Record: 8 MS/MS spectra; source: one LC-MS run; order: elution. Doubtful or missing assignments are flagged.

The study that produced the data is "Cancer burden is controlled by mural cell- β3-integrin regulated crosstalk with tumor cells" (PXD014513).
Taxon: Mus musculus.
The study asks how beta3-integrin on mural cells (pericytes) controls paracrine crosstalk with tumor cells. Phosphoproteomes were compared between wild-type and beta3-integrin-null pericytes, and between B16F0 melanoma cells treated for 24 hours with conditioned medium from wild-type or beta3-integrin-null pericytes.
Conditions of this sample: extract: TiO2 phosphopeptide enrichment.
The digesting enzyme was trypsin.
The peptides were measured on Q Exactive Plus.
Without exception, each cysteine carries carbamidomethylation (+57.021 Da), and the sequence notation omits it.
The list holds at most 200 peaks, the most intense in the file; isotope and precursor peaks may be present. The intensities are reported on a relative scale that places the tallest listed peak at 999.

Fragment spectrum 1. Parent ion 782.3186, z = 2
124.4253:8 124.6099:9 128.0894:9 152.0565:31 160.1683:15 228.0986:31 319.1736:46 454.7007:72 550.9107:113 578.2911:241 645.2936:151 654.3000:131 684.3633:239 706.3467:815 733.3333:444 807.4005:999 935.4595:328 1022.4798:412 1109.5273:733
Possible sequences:
- TGS(ph)ESSQTGASATSGR (confidence 0.80)
- T(ph)GSESSQTGASATSGR (confidence 0.15)
These differ only in where the modification sits.
Precursor neutral mass: 1562.623 Da
Peaks accounted for under the best match:
807.4005 y9
706.3467 y8
1109.5273 y12
733.3333 parent-H3PO4^2
1022.4798 y11
935.4595 y10
578.2911 y6
654.3000 y14-H3PO4^2
319.1736 y3
228.0986 b3-H3PO4

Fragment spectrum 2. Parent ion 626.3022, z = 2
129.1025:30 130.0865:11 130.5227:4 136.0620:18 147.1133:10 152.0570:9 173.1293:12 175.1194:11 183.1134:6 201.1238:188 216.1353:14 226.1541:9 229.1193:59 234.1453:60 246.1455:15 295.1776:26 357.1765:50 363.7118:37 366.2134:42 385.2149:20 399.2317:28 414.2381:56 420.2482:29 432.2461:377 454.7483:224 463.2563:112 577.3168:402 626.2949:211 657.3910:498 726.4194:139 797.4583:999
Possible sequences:
- DLQAS(ph)PKPTSK (confidence 0.99)
Modifications: phosphorylation on S5
Molecular formula: C50H87N14O21P
Precursor error: -0.7 ppm
Precursor neutral mass: 1250.590 Da
Peaks accounted for:
797.4583 y8-H3PO4
657.3910 y6
577.3168 parent-H3PO4^2
432.2461 y4
201.1238 a2
726.4194 y7-H3PO4
463.2563 y9-H3PO4^2
234.1453 y2
229.1193 b2
414.2381 y4-H2O
357.1765 b3
363.7118 y7-H3PO4^2
129.1025 y1-H2O
399.2317 y8-H3PO4^2
216.1353 y2-H2O
130.0865 y1-NH3
147.1133 y1
226.1541 internal PK

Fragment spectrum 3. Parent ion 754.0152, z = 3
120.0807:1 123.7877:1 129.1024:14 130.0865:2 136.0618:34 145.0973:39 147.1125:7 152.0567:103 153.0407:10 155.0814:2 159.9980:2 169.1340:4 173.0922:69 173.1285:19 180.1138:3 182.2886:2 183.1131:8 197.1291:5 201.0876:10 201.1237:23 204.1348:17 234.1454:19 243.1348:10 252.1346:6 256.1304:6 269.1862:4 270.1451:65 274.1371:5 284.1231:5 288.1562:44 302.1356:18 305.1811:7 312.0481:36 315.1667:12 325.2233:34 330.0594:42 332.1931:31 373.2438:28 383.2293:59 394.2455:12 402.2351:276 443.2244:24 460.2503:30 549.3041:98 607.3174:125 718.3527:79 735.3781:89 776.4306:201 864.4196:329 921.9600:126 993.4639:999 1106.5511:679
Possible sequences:
- TAEPVKS(ph)PTS(ph)PTQNLFPASK (confidence 0.65)
- TAEPVKSPT(ph)S(ph)PTQNLFPASK (confidence 0.05)
- TAEPVKS(ph)PT(ph)SPTQNLFPASK (confidence 0.05)
These differ only in where the modification sits.
Precursor neutral mass: 2259.024 Da
Peaks accounted for under the best match:
402.2351 y4
776.4306 y7
549.3041 y5
173.0922 b2
288.1562 y3-NH3
145.0973 a2
325.2233 internal PVK
234.1454 y2
302.1356 b3
129.1024 y1-H2O
147.1125 y1
305.1811 y3
256.1304 internal PAS
274.1371 a3
284.1231 b3-H2O
155.0814 b2-H2O
130.0865 y1-NH3
120.0807 Imm-F
Likely also present: ISSLLEEQFQQGK (2+, m/z 753.89): b2 201.1237, y2 204.1348, y3 332.1931, y4 460.2503, y5 607.3174, y6 735.3781, y7 864.4196, y8 993.4639, y9 1106.5511

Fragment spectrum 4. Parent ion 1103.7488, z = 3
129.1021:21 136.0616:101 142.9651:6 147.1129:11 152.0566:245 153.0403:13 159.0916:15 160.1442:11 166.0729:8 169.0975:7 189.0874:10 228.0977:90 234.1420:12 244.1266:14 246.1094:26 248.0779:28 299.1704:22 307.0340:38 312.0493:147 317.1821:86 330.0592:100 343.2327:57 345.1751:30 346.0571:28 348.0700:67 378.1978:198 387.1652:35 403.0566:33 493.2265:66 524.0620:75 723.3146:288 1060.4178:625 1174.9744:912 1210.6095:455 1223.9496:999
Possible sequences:
- STGVSFWTQDS(ph)DENEQERQS(ph)DTEDGSSK (confidence 0.25)
- STGVS(ph)FWTQDSDENEQERQS(ph)DTEDGSSK (confidence 0.15)
- STGVS(ph)FWTQDS(ph)DENEQERQSDTEDGSSK (confidence 0.15)
- STGVSFWT(ph)QDSDENEQERQS(ph)DTEDGSSK (confidence 0.10)
These differ only in where the modification sits.
Precursor neutral mass: 3308.225 Da
Peaks accounted for under the best match:
1223.9496 y21-H3PO4^2
723.3146 y7
378.1978 y4
228.0977 b3-H2O
317.1821 a4
493.2265 y5
345.1751 b4
246.1094 b3
129.1021 y1-H2O
159.0916 Imm-W
244.1266 internal GVS
234.1420 y2
147.1129 y1
189.0874 b2

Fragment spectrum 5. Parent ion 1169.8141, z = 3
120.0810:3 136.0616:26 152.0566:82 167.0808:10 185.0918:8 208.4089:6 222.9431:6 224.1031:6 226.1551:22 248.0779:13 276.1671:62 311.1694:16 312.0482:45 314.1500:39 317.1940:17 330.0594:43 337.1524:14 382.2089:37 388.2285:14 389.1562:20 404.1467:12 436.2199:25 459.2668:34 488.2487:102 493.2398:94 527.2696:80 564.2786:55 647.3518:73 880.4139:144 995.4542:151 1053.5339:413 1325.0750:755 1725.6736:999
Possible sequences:
- (pyro)-QAPGVGAVGGAS(ph)PEREEVGAGYNS(ph)EDEYEAAAAR (confidence 0.60)
- (pyro)-QAPGVGAVGGAS(ph)PEREEVGAGY(ph)NSEDEYEAAAAR (confidence 0.20)
- (pyro)-QAPGVGAVGGASPEREEVGAGY(ph)NS(ph)EDEYEAAAAR (confidence 0.05)
These differ only in where the modification sits.
Precursor neutral mass: 3506.420 Da
Peaks accounted for under the best match:
995.4542 y9
880.4139 y8
493.2398 b6
564.2786 b7
459.2668 y5
436.2199 b5
317.1940 y3
337.1524 b4
388.2285 y4

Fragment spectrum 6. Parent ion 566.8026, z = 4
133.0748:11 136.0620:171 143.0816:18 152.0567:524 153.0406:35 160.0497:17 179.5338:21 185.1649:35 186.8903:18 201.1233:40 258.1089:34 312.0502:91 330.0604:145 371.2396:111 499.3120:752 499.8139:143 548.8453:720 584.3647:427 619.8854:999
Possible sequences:
- VLS(ph)TSTDLEAAVADALKKPVR (confidence 0.35)
- VLSTS(ph)TDLEAAVADALKKPVR (confidence 0.30)
- VLSTST(ph)DLEAAVADALKKPVR (confidence 0.10)
- VLST(ph)STDLEAAVADALKKPVR (confidence 0.10)
These differ only in where the modification sits.
Precursor neutral mass: 2263.181 Da
Peaks accounted for under the best match:
619.8854 y12^2
499.3120 y9^2
548.8453 y10^2
584.3647 y11^2
499.8139 y9^2 M+1
371.2396 y3
185.1649 a2
258.1089 internal ADA
143.0816 internal AA

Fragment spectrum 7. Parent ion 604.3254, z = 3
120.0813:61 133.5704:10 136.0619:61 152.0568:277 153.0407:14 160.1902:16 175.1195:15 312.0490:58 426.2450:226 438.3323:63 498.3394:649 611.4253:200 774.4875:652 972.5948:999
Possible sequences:
- SRS(ph)LPAFPTYLPLIR (confidence 0.50)
- S(ph)RSLPAFPTYLPLIR (confidence 0.40)
These differ only in where the modification sits.
Precursor neutral mass: 1809.954 Da
Peaks accounted for under the best match:
972.5948 y8
774.4875 y6
498.3394 y4
426.2450 b4-H3PO4
611.4253 y5
120.0813 Imm-F
175.1195 y1

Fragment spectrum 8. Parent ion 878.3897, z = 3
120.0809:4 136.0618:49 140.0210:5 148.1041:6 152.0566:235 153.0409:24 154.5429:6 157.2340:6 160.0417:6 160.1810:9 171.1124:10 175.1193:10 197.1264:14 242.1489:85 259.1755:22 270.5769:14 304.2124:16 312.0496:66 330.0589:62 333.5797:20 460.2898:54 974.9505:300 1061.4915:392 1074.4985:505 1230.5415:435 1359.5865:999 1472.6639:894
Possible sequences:
- AGLQS(ph)LETSGHLEDDFDMFALTR (confidence 0.40)
- AGLQSLETS(ph)GHLEDDFDMFALTR (confidence 0.30)
- AGLQSLET(ph)SGHLEDDFDMFALTR (confidence 0.15)
These differ only in where the modification sits.
Precursor neutral mass: 2632.147 Da
Peaks accounted for under the best match:
1359.5865 y11
1472.6639 y12
1230.5415 y10
242.1489 b3
460.2898 y4
171.1124 internal GL
175.1193 y1
120.0809 Imm-F